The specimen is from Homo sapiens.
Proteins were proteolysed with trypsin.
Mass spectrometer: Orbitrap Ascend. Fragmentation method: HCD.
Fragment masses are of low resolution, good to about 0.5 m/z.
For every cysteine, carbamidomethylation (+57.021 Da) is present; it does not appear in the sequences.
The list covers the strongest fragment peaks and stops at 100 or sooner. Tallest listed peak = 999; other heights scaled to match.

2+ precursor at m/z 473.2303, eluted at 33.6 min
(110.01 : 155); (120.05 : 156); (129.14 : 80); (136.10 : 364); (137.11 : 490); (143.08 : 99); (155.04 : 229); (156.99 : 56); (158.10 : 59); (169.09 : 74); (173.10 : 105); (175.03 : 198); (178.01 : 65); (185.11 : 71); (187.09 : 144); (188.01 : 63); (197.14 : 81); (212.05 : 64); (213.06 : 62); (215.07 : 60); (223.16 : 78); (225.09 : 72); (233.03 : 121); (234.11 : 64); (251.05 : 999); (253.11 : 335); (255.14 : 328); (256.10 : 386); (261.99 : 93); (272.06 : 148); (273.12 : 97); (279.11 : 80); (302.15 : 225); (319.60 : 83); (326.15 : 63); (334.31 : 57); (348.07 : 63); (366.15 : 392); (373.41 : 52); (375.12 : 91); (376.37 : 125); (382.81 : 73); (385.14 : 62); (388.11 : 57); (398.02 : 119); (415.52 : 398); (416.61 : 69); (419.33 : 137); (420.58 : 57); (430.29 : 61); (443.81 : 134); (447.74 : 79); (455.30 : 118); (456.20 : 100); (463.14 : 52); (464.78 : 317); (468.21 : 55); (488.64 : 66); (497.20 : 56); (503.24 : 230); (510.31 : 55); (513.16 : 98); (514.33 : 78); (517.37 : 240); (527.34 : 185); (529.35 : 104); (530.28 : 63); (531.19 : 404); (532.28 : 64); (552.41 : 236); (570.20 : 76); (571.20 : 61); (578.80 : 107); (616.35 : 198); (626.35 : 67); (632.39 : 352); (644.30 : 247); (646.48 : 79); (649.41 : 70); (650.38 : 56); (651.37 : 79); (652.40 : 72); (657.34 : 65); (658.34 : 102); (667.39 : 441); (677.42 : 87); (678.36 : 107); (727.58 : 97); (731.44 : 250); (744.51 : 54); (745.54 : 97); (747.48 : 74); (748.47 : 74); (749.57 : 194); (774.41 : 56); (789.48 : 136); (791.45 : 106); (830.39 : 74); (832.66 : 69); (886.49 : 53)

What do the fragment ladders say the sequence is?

The precursor m/z of 473.2303 at charge 2+ translates to a neutral mass of 944.446 Da.

Stepping through the y ions from the C-terminus, beginning from water plus a proton (19.018):
y ion 155.04: +136.02 = a gap, left open
y ion 302.15: +147.11 = F
y ion 552.41: +250.26 = maybe H + L/I, or S + Y; order not shown
y ion 667.39: +114.98 = D
y ion 830.39: +163.00 = Y
Subtract the last y ion from the whole peptide (MH+): 115.06 = D

b ladder as read from the N-terminus, with a proton (1.007) as the base:
b2 279.11: +278.10 = maybe D + Y, or F + M, or M + M(+15.99); order not shown
b4 531.19: +252.08 = maybe D + H; order not shown
b5 644.30: +113.11 = L/I
b6 791.45: +147.15 = F
From the last b ion to the whole peptide (MH+ - H2O): 135.99 = a gap, left open

The complement of y 552.41 lies 137.14 from b 531.19: H

The steps fix DYDHLF{136.02}, where a mass stands for residues that they leave open. Any L could be I.

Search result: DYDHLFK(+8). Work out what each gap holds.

K(+8) weighs 136.109, for the gap of 136.02.
Peptide mass: 944.448 Da (calculated).

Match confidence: 99%
Labelled peaks:
155.04: y1
302.15: y2
552.41: y4
667.39: y5
830.39: y6
279.11: b2
531.19: b4
644.30: b5
791.45: b6
137.11: y1-18
649.41: y5-18
513.16: b4-18
626.35: b5-18
251.05: a2
366.15: a3
415.52: y3 or y6^2
110.01: immonium H
120.05: immonium F
136.10: immonium Y
532.28: b4 iso1